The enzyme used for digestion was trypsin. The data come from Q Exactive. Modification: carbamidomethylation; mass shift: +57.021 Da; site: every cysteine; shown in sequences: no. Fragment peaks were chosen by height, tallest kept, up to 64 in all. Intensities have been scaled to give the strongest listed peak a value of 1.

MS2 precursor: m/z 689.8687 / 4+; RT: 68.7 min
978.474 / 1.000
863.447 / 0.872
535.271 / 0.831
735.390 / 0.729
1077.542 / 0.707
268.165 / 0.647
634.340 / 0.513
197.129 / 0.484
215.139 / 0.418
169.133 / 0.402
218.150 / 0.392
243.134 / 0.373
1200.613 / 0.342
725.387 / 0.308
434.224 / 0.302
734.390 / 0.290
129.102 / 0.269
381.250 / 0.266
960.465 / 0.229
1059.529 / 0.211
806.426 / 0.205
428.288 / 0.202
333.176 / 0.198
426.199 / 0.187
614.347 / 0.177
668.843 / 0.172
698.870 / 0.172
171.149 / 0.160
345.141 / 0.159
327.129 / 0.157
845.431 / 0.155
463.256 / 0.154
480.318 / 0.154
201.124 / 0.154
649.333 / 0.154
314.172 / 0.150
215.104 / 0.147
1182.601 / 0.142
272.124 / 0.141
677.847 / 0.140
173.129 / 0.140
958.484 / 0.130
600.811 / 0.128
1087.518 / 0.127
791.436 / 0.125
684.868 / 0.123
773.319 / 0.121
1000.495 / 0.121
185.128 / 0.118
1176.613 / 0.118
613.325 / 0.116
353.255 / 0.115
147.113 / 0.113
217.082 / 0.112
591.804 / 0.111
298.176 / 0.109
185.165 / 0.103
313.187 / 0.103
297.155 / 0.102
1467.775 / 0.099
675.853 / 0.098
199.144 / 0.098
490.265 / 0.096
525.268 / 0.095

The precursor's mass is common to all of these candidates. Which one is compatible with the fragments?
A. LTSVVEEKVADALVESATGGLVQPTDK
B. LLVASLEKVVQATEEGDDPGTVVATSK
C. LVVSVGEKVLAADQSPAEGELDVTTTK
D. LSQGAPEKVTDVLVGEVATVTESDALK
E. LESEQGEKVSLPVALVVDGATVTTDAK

Select E (LESEQGEKVSLPVALVVDGATVTTDAK). The matched b and y ions number 2 for A, 1 for B, 1 for C, 3 for D and 21 for E.

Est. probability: 0.99
Matched peaks:
  978.474 y10
  863.447 y9
  535.271 y5
  735.390 y7
  1077.542 y11
  268.165 internal PVA
  634.340 y6
  197.129 internal PV
  215.139 a2
  169.133 internal PV-28
  218.150 y2
  243.134 b2
  1200.613 b11
  725.387 b14-18^2
  434.224 y4
  734.390 b14^2
  129.102 y1-18
  381.250 internal LPVA
  960.465 y10-18
  1059.529 y11-18
  806.426 y8
  428.288 internal KVSL
  333.176 y3
  698.870 b13^2
  171.149 internal VV-28
  345.141 internal SEQ
  327.129 internal SEQ-18
  845.431 y9-18
  480.318 internal PVALV
  201.124 y2-17
  649.333 b12^2
  314.172 internal VVD
  215.104 internal VD
  1182.601 b11-18
  272.124 internal VDG
  600.811 b11^2
  1087.518 b10
  1000.495 b9
  185.128 internal AL
  1176.613 y12
  147.113 y1
  217.082 internal ES
  591.804 b11-18^2
  298.176 internal SLP
  1467.775 b14
  199.144 internal VV